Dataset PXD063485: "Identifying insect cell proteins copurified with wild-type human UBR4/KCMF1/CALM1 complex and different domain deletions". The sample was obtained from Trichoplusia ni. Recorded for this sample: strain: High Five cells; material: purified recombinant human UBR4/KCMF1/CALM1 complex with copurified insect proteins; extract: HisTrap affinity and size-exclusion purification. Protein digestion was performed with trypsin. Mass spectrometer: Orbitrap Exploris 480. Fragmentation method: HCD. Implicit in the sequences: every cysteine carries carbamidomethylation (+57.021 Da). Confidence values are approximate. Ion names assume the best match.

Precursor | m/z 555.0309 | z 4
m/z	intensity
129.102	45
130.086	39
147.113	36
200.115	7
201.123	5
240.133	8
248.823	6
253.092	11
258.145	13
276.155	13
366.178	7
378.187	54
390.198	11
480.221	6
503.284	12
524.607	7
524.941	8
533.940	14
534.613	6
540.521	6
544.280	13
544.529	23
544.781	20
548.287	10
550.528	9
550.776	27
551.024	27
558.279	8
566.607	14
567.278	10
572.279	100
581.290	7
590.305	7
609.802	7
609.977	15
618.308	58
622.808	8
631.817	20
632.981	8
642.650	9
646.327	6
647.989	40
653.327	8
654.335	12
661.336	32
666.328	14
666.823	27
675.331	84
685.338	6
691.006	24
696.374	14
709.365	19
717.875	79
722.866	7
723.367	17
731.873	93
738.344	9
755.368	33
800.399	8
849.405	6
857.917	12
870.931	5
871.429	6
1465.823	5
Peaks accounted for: 147.11 y1 +K | 276.16 y2 +E | 390.20 y3 +N | 503.28 y4 +L | 618.31 y5 +D | 755.37 y6 +H | 378.19 y6++ | 572.28 y10++ | 871.43 y15++ | 200.12 b1 +(carb)-R | 590.31 b4 +YLN | 661.34 b5 +A | 581.29 b9++ | 631.82 b10++ +T | 675.33 b11++ +S | 731.87 b12++ +L | 800.40 b13++ +H | 533.94 b13+++ | 857.92 b14++ +D | 609.98 b15+++ +L | 647.99 b16+++ +N | 691.01 b17+++ +E | 129.10 y1-H2O | 130.09 y1-NH3 | 258.15 y2-H2O | 738.34 y6-NH3 | 622.81 b10-H2O++ | 666.33 b11-H2O++ | 666.82 b11-NH3++ | 722.87 b12-H2O++ | 723.37 b12-NH3++ | 849.41 b14-NH3++ | 550.53 precursor-H2O++++ | 550.78 precursor-NH3++++ | 201.12 internal SL | 253.09 internal HD | 366.18 internal LHD | 480.22 internal HDLN | 551.02 precursor-NH3++++ 13C
Best candidate: (carb)-RYLNAQRESTSLHDLNEK - strong, 85%
PTMs: carbamylation on the N-terminus | Formula: C92H149N31O33 | Calculated monoisotopic mass: 2216.0934 Da | Mass error: +0.5 ppm | Intensity explained: 75% | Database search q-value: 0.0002 | Protein's organism: Trichoplusia ni